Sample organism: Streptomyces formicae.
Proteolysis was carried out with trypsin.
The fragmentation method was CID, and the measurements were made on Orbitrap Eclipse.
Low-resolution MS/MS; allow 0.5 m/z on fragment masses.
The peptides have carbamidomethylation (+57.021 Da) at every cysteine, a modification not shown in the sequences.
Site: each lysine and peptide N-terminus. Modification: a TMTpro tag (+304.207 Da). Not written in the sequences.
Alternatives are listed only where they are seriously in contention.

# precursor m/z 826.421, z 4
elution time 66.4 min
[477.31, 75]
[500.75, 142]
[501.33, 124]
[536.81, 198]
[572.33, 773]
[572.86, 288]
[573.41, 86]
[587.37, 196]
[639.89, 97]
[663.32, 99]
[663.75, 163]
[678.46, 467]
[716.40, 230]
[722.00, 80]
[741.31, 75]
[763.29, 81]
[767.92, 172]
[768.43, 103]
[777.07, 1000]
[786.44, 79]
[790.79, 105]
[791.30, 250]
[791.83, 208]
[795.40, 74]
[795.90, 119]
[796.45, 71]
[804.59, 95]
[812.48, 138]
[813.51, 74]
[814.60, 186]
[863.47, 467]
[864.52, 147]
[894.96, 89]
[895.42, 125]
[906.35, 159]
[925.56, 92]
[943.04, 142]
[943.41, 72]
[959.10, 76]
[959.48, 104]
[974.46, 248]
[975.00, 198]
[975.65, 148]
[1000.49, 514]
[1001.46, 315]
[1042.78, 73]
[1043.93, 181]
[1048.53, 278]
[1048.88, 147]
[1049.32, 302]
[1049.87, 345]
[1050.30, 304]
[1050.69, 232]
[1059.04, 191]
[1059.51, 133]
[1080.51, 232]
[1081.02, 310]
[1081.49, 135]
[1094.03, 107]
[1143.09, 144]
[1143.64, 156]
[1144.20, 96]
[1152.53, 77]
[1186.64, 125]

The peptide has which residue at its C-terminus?
R (arginine).

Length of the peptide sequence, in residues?
It has 24 residues.

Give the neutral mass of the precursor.
3301.655 Da. Working: subtract the proton mass 1.00728 from the m/z, then multiply by 4.

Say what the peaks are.
572.33: b5²⁺ or y15³⁺
1000.49: y8
863.47: y7
678.46: b7²⁺
1001.46: y8 M+1
1050.30: b14-H2O²⁺
974.46: y17²⁺
1080.51: y19²⁺
716.40: y6
536.81: b4²⁺
587.37: y5
1059.04: b14²⁺
1143.64: b5
864.52: y7 M+1
943.04: y22³⁺
1186.64: y10
894.96: b11²⁺
722.00: b8²⁺
1152.53: b16²⁺
959.10: b12²⁺
477.31: b2
795.40: b9²⁺

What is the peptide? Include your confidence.
GDKYAPDSFAQQAESVHFEGVQQR (0.99)

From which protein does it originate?
Cholesterol esterase (KY5_5546, A0A291QGF0), residues 157 to 180.

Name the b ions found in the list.
b2, b4, b5, b7, b8, b9, b11, b12, b14 and b16.

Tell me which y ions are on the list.
y5, y6, y7, y8, y10, y17, y19 and y22.